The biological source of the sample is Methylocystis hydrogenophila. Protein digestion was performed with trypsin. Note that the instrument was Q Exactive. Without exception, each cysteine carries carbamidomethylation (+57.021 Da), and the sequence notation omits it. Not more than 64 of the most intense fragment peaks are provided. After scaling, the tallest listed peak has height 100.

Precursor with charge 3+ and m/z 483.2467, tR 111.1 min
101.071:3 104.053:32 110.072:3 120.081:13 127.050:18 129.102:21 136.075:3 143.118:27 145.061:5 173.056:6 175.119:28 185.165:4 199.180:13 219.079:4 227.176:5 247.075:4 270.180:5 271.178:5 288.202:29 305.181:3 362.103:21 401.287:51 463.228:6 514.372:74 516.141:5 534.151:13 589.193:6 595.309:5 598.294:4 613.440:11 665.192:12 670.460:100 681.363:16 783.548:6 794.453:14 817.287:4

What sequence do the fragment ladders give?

For the precursor at m/z 483.2467 in charge state 3+, the neutral mass is 1446.718 Da.

y ladder as read from the C-terminus, with water plus a proton (19.018) as the base:
y1 175.119: +156.101 = R
y2 288.202: +113.083 = L/I
y3 401.287: +113.085 = L/I
y4 514.372: +113.085 = L/I
y5 613.440: +99.068 = V
y6 670.460: +57.020 = G
y7 783.548: +113.088 = L/I
Last y ion to whole peptide (MH+): 664.18 = residues not identified by this step

b ladder (N-terminus first), start = proton (1.007):
b2 173.056: +172.049 = a gap that may be D + G (this step gives no order)
b ion 534.151: +361.095 = residues not identified by this step
b ion 665.192: +131.041 = M

Partial sequence: [172.049][361.095]MLGVLLLR. L = Leu or Ile.

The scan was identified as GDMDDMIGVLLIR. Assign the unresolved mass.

Gap 172.049 -> GD (172.048)
Gap 361.095 -> MDD (361.094)
Its calculated mass is 1446.721 Da, and the precursor gives 1446.718.

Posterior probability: 99%
Marked peaks:
| m/z | ion |
|---|---|
| 104.05 | imm M |
| 145.06 | a2 |
| 173.06 | b2 |
| 175.12 | y1 |
| 199.18 | int LL-CO |
| 219.08 | int DM-CO |
| 227.18 | int LL |
| 247.08 | int DM |
| 270.18 | int IGV |
| 271.18 | y2-NH3 |
| 288.20 | y2 |
| 362.10 | int DMD |
| 401.29 | y3 |
| 514.37 | y4 |
| 516.14 | b5-H2O |
| 534.15 | b5 |
| 613.44 | y5 |
| 665.19 | b6 |
| 670.46 | y6 |
| 783.55 | y7 |
| 817.29 | b8-H2O |